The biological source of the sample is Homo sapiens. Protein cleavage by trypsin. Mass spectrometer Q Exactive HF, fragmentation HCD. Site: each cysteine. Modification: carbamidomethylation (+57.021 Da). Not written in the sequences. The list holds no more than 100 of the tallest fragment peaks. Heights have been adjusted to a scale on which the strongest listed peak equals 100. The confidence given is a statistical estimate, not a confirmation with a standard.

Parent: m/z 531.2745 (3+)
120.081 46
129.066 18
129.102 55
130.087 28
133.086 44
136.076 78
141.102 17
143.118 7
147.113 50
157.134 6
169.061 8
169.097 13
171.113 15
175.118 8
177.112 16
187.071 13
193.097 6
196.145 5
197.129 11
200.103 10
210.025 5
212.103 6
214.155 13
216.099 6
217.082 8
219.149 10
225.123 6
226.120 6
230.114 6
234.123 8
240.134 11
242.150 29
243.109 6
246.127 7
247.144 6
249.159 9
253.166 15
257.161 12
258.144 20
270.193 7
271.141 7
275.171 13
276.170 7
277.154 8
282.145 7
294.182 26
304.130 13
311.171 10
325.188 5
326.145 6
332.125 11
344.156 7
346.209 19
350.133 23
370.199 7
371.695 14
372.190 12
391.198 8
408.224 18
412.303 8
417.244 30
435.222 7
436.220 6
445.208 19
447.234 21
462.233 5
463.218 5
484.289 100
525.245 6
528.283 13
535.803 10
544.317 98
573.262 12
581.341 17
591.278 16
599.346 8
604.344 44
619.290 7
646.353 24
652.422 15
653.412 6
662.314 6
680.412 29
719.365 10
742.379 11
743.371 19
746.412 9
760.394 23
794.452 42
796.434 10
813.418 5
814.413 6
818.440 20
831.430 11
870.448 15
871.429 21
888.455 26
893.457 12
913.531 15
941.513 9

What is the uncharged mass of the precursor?
Take the m/z, subtract 1.00728, multiply what remains by 3, and you get 1590.802 Da.

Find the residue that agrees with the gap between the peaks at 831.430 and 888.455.
They sit 57.025 apart, and that matches glycine (G) (residue mass 57.021).

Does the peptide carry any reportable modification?
The answer is no.

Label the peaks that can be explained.
- 136.076: Y immonium
- 129.102: y1-H2O
- 147.113: y1
- 417.244: y4
- 242.150: int(IGA)
- 130.087: y1-NH3
- 888.455: y9
- 646.353: y6
- 350.133: b3
- 760.394: y7
- 871.429: y9-NH3
- 258.144: y2-NH3
- 346.209: y3
- 445.208: b4-H2O
- 743.371: b7-H2O
- 591.278: b5
- 870.448: y9-H2O
- 371.695: y7-H2O 2+
- 528.283: y5-NH3
- 187.071: b2
- 275.171: y2
- 573.262: b5-H2O
- 372.190: y7-NH3 2+
- 257.161: y2-H2O
- 742.379: y7-H2O
- 332.125: b3-H2O
- 831.430: y8
- 169.061: b2-H2O
- 344.156: int(NTQ)
- 435.222: a4
- 271.141: int(QAA)
- 243.109: int(GAN)
- 326.145: int(NTQ-H2O)
- 436.220: y9-NH3 2+
- 814.413: b8-H2O
- 462.233: int(GYLQ)
- 463.218: b4
- 813.418: y8-H2O

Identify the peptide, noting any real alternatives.
EGYLQIGANTQAAQK
Estimated probability: 99%

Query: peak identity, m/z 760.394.
That's y7 at m/z 760.394, in other words the last 7 residues (NTQAAQK), charge 1+.

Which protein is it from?
Liver carboxylesterase 1 (CES1, P23141), residues 524 to 538.

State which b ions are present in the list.
b2, b3, b4 and b5.

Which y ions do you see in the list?
y1, y2, y3, y4, y6, y7, y8 and y9.